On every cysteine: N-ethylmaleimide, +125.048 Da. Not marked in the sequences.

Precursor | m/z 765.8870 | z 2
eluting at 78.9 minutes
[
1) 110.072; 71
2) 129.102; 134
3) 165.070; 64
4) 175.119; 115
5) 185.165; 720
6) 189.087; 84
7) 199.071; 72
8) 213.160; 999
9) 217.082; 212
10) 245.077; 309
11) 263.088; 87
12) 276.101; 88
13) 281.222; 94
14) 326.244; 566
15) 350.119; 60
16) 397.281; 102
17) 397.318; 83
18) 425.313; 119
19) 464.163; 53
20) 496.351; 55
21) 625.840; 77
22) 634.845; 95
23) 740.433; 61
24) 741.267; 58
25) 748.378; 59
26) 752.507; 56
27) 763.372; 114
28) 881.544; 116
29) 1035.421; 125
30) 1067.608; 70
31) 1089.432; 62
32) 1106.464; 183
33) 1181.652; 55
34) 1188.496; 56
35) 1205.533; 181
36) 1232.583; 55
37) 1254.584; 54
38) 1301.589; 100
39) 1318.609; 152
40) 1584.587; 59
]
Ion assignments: {"y2": 263.088, "y3": 350.119, "y4": 464.163, "y9": 1035.421, "y10": 1106.464, "y11": 1205.533, "y12": 1318.609, "b2": 213.160, "b3": 326.244, "b4": 425.313, "b5": 496.351, "b7": 752.507, "b8": 881.544, "b10": 1067.608, "b11": 1181.652, "b12++": 634.845, "y2-H2O": 245.077, "y10-NH3": 1089.432, "y11-NH3": 1188.496, "y12-NH3": 1301.589, "b12-H2O++": 625.840, "a2": 185.165, "a4": 397.318, "SE-CO internal": 189.087, "SE-H2O internal": 199.071, "SE internal": 217.082, "LLVA internal": 397.281}
First choice: VLLVAKQEADNSED
Est. probability: 99%
Alternatives: n/a
Modified residues: none | Chemical formula: C64H107N17O26 | Calculated mass: 1529.7573 Da | Bond coverage: 9 of 13 | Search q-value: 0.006 | Source protein: Vinculin (Vinc, O46037) | Neutral mass: 1529.759 Da

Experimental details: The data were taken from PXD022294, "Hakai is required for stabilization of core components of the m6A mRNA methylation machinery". Species of origin: Drosophila melanogaster. The sample: strain: S2R+; material: cells; genotype: control knockdown (lacZ dsRNA). Protein digestion was performed with trypsin. Spectra were acquired by HCD fragmentation; the instrument was Q Exactive Plus.